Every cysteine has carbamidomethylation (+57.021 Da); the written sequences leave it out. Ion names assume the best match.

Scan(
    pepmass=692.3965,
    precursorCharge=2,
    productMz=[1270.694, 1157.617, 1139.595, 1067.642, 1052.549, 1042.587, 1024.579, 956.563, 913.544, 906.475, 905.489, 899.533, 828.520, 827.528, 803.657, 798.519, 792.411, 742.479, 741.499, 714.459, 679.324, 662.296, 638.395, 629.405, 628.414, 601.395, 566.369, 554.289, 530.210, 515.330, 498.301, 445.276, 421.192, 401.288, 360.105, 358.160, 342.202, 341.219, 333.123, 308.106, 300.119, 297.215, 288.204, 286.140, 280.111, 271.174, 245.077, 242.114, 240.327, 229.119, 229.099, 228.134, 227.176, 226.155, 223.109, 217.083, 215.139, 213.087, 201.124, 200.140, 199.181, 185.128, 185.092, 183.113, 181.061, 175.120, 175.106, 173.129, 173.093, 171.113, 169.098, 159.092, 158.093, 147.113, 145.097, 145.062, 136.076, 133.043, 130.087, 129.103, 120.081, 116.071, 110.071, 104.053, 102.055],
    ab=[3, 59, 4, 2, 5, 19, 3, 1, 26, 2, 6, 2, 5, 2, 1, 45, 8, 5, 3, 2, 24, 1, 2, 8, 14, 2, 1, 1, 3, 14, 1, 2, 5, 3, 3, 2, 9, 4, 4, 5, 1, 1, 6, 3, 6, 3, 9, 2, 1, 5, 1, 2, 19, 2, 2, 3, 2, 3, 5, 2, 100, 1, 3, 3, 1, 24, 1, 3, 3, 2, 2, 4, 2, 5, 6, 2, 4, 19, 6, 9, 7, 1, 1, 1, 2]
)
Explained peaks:
- 175.120: y1 +R
- 288.204: y2 +I
- 401.288: y3 +L
- 515.330: y4 +N
- 628.414: y5 +L
- 741.499: y6 +L
- 798.519: y7 +G
- 913.544: y8 +D
- 1042.587: y9 +E
- 1157.617: y10 +D
- 1270.694: y11 +I
- 227.176: b2 +II
- 342.202: b3 +D
- 158.093: y1-NH3
- 271.174: y2-NH3
- 498.301: y4-NH3
- 1024.579: y9-H2O
- 1139.595: y10-H2O
- 199.181: a2
- 171.113: int. GL
- 200.140: int. LN-CO
- 201.124: int. ID-CO
- 217.083: int. DE-CO
- 228.134: int. LN
- 229.119: int. ID
- 245.077: int. DE
- 286.140: int. DGL
- 341.219: int. LLN
- 358.160: int. IDE
- 360.105: int. DED
- 102.055: imm(E)
Interpretation: IIDEDGLLNLIR - confident
PTMs: none
Theoretical neutral mass: 1382.7769 Da
Precursor mass error: +1.1 ppm
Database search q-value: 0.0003
Taxon: Homo sapiens

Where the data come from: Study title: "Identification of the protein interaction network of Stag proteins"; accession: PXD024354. The sample was taken from Homo sapiens. Sample conditions: strain: HCT116 RAD21-mAID-mClover OsTIR1; material: chromatin-bound protein immunoprecipitate. The proteins underwent trypsin digestion. Run on Q Exactive. Processing: isotope clusters collapsed and converted to charge 1; other peaks left as measured.